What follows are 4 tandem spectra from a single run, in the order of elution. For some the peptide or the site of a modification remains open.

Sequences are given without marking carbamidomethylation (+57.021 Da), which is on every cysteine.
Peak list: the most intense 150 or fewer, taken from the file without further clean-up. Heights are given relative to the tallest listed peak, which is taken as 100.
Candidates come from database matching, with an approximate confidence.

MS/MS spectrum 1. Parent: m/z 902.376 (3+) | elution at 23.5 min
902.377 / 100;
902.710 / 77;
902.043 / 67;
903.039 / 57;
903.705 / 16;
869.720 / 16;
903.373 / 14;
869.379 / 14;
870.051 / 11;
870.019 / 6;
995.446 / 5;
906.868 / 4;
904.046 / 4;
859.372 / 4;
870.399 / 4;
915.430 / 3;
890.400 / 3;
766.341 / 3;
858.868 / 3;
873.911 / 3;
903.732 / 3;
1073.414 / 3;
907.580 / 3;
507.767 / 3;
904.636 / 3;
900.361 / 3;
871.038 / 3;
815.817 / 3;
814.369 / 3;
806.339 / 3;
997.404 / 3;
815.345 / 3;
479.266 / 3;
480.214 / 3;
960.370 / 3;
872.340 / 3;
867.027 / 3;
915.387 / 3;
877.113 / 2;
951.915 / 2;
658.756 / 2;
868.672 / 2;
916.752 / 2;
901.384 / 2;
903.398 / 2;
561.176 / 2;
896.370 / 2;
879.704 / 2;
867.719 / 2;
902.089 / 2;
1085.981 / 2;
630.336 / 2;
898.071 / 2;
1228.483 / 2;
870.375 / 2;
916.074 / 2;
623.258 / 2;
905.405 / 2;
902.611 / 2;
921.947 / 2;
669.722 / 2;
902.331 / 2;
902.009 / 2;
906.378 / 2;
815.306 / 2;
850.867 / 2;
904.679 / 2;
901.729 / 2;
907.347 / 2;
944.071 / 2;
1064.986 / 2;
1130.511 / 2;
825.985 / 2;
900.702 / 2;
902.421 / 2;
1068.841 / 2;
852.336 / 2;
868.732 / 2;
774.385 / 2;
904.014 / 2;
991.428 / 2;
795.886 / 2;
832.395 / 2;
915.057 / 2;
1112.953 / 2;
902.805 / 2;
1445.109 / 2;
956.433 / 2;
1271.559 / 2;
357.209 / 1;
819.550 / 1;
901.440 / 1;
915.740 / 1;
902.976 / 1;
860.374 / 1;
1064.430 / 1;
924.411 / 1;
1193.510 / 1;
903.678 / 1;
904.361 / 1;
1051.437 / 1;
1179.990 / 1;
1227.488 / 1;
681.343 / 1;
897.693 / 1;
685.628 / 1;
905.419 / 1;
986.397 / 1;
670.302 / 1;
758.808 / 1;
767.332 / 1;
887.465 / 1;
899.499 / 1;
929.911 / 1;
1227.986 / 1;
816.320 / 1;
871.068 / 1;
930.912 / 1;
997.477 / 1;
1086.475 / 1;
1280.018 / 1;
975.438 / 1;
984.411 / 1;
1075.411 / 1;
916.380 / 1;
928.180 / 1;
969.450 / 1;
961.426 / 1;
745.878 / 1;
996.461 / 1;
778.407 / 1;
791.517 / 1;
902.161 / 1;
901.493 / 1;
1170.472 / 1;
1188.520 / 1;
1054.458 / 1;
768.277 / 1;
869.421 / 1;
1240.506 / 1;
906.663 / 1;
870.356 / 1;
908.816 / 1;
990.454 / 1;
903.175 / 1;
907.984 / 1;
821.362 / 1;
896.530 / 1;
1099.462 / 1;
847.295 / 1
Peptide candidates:
1. LHDNPLT(ph)DENKEHEADTANMSDK as its M+1 isotope (confidence 15%)
2. LHDNPLTDENKEHEADT(ph)ANMSDK as its M+1 isotope (confidence 10%)
3. LHDNPLTDENKEHEADTANMS(ph)DK as its M+1 isotope (confidence 10%)
4. none of these (confidence 65%)
The peaks do not settle the modification site.
Fragment annotation for the leading candidate: [(766.341, "y7+"), (1064.430, "y18++"), (1227.488, "y21++"), (480.214, "b4+"), (986.397, "b8+"), (1112.953, "b19++"), (850.867, "y15-H2O++"), (869.379, "p-H3PO4+++"), (896.370, "p-NH3+++"), (902.043, "p+++"), (869.720, "p-H3PO4+++ 13C"), (870.051, "p-H3PO4+++ 13C2"), (1227.986, "y21++ 13C"), (1228.483, "y21++ 13C2")]

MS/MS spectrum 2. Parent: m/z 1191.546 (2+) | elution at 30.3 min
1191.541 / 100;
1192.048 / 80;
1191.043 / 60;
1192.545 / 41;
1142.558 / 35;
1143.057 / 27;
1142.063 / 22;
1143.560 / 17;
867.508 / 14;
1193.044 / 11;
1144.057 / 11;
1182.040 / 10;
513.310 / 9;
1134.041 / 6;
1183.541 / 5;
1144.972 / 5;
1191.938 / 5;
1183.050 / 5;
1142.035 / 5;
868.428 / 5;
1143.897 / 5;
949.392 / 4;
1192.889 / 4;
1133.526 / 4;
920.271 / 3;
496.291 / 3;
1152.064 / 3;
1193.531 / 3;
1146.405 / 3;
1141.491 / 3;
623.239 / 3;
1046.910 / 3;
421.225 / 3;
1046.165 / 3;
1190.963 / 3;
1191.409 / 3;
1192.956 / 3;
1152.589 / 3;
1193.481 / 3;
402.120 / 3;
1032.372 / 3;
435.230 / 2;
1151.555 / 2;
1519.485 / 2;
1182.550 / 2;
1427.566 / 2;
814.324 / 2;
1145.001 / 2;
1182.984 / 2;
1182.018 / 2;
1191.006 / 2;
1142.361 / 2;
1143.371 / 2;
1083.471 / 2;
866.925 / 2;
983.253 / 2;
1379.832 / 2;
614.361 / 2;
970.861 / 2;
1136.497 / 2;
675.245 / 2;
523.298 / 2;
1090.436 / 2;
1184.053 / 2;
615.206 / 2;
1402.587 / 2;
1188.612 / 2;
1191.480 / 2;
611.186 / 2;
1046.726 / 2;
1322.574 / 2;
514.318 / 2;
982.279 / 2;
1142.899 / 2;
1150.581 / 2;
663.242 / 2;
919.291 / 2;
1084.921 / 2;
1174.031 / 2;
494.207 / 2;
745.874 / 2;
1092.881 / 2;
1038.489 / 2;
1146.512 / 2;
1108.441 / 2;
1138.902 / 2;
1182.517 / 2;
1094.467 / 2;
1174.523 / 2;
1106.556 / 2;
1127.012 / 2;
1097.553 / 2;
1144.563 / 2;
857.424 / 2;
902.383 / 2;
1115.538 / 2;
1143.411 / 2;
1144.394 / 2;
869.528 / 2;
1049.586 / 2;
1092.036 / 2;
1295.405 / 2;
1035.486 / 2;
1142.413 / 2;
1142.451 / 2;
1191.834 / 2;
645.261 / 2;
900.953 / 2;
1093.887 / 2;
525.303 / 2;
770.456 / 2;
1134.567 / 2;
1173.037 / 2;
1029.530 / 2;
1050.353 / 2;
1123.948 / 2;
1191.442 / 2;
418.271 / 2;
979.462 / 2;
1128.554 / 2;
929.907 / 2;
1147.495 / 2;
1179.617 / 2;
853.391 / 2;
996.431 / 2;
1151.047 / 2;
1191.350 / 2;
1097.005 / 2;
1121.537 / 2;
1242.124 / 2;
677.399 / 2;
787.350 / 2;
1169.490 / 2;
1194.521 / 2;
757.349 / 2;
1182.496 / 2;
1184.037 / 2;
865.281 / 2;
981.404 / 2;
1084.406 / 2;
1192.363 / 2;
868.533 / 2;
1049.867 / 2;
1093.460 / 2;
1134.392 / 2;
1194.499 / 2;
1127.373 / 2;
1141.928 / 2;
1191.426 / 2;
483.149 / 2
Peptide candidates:
1. TSQCSSPSLSASPGS(ph)PTRPQIR as its M+1 isotope (confidence 45%)
2. TSQCSSPSLSAS(ph)PGSPTRPQIR as its M+1 isotope (confidence 5%)
3. none of these (confidence 50%)
The peaks do not settle the modification site.
Fragment annotation for the leading candidate: [(513.310, "y4+"), (770.456, "y6+"), (867.508, "y7+"), (1097.005, "y20++"), (1182.040, "p-H2O++"), (1191.043, "p++"), (1182.550, "p-H2O++ 13C"), (1183.050, "p-H2O++ 13C2")]

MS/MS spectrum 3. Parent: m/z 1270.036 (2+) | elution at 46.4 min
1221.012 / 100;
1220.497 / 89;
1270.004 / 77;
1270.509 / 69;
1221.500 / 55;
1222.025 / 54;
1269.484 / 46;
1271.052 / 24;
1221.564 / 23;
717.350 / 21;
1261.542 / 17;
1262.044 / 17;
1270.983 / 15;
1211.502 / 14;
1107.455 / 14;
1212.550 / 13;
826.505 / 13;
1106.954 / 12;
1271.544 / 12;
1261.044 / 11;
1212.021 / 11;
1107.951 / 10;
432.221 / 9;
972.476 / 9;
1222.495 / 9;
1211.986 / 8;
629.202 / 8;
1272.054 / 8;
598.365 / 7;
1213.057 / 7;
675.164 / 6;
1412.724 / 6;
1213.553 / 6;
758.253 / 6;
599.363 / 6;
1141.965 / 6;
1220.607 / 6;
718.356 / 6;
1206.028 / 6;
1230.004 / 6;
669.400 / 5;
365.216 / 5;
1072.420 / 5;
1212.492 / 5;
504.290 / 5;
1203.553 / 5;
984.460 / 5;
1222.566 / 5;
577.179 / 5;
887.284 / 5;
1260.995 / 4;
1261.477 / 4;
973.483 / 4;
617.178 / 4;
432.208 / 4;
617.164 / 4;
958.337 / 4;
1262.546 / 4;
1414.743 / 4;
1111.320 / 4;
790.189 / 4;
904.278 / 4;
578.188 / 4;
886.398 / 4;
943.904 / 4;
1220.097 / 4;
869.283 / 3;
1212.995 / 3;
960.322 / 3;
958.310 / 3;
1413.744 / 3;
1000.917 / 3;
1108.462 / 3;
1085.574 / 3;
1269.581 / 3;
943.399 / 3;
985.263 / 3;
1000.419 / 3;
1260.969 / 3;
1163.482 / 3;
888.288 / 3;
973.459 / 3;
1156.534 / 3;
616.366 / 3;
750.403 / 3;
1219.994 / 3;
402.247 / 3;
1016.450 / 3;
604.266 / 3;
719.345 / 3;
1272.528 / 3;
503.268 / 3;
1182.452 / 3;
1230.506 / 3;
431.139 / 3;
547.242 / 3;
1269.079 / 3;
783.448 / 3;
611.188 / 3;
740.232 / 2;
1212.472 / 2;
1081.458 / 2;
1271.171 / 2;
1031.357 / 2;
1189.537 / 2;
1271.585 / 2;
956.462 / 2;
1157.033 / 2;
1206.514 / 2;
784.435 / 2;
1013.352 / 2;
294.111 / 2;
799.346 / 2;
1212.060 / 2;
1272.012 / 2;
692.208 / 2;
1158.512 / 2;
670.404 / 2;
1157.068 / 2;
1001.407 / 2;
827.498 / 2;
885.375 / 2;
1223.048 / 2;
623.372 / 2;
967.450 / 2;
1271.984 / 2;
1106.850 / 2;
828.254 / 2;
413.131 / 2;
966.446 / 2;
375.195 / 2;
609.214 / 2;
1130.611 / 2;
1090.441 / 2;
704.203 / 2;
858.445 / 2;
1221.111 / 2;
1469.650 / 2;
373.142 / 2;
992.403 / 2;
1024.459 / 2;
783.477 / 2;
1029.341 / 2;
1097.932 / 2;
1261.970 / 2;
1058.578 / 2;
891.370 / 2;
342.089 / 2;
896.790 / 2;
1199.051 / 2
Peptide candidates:
1. S(ph)EDGEEEEAAPADAGAFNAPVINR (confidence 90%)
Chemical formula: C102H156N29O45P; Order taken from the database: S1-E8, P11-A14, G15-F17, P20-V21, I22-R24
Fragment annotation: [(402.247, "y3+"), (598.365, "y5+"), (669.400, "y6+"), (783.448, "y7+"), (1058.578, "y10+"), (1412.724, "y14+"), (985.263, "b8+"), (629.202, "b6-H3PO4+"), (758.253, "b7-H3PO4+"), (887.284, "b8-H3PO4+"), (958.337, "b9-H3PO4+"), (670.404, "y6+ 13C"), (888.288, "b8-H3PO4+ 13C")]

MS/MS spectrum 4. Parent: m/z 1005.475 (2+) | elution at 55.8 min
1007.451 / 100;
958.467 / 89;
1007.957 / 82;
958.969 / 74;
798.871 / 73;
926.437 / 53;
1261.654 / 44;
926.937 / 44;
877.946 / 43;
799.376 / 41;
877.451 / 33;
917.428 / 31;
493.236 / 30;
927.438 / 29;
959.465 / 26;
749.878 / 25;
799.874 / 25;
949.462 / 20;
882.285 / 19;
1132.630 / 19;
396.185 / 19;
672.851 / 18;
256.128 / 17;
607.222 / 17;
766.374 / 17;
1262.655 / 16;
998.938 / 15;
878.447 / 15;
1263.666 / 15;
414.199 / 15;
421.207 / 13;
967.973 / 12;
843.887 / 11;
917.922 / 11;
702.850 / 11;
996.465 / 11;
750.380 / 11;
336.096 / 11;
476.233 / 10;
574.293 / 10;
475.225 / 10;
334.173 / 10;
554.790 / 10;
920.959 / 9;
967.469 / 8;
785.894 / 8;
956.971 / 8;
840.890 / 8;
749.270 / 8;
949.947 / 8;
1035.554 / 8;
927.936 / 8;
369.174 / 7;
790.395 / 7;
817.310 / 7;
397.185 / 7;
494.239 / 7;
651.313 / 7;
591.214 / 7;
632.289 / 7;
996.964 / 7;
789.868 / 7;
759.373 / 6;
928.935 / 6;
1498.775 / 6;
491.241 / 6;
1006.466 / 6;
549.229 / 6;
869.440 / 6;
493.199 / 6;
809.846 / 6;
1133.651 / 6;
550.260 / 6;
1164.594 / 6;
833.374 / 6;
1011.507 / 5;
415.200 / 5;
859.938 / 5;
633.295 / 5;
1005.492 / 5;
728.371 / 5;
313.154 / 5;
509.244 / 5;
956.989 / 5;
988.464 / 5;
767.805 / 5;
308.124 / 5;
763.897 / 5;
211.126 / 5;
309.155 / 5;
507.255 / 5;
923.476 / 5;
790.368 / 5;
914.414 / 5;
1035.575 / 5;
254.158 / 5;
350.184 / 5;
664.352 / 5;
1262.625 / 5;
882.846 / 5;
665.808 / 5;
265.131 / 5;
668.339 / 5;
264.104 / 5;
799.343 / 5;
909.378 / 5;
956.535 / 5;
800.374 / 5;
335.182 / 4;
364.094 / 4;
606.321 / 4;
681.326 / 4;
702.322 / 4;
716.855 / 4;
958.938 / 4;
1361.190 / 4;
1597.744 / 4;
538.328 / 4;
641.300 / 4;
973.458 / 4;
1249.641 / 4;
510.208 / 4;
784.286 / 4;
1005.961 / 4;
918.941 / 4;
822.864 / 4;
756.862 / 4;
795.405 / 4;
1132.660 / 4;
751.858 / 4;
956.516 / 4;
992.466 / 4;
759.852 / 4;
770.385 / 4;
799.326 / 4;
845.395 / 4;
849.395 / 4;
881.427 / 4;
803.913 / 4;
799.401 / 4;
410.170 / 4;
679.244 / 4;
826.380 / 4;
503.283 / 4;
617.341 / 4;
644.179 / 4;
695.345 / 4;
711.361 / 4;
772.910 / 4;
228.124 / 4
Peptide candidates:
1. ASPGTPGT(ph)PELRPTFSPAF (confidence 99%)
Chemical formula: C88H133N22O30P; Order taken from the database: A1-S2, P6-T8, L11-R12, P13-F15, P17-F19
Fragment annotation: [(334.173, "y3+"), (421.207, "y4+"), (766.374, "y7+"), (1035.554, "y9+"), (1164.594, "y10+"), (1261.654, "y11+"), (798.871, "y14++"), (849.395, "y15++"), (926.437, "y17++"), (256.128, "b3+"), (313.154, "b4+"), (414.199, "b5+"), (749.270, "b8+"), (574.293, "y10-NH3++"), (1498.775, "y14-H3PO4+"), (749.878, "y14-H3PO4++"), (789.868, "y14-H2O++"), (840.890, "y15-NH3++"), (877.451, "y17-H3PO4++"), (917.428, "y17-H2O++"), (920.959, "y18-H3PO4++"), (396.185, "b5-H2O+"), (493.236, "b6-H2O+"), (550.260, "b7-H2O+"), (651.313, "b8-H3PO4+"), (672.851, "b14-H3PO4++"), (914.414, "b18-NH3++"), (996.465, "p-H2O++"), (336.096, "int(PGT(ph))"), (591.214, "int(PGTPGT(ph))"), (397.185, "b5-H2O+ 13C"), (415.200, "b5+ 13C"), (494.239, "b6-H2O+ 13C"), (750.380, "y14-H3PO4++ 13C"), (790.368, "y14-H2O++ 13C"), (799.376, "y14++ 13C"), (799.874, "y14++ 13C2"), (800.374, "y14++ 13C3"), (877.946, "y17-H3PO4++ 13C"), (878.447, "y17-H3PO4++ 13C2"), (917.922, "y17-H2O++ 13C"), (926.937, "y17++ 13C"), (927.438, "y17++ 13C2"), (927.936, "y17++ 13C3"), (996.964, "p-H2O++ 13C"), (1262.655, "y11+ 13C"), (1263.666, "y11+ 13C2")]

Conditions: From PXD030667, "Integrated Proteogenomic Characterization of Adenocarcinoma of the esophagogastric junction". The sample analysed here came from Homo sapiens. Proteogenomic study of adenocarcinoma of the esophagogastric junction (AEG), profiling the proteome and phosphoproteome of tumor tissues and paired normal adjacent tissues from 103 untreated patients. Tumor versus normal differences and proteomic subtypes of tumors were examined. Protein digestion was performed with trypsin. The instrument used was autoflex.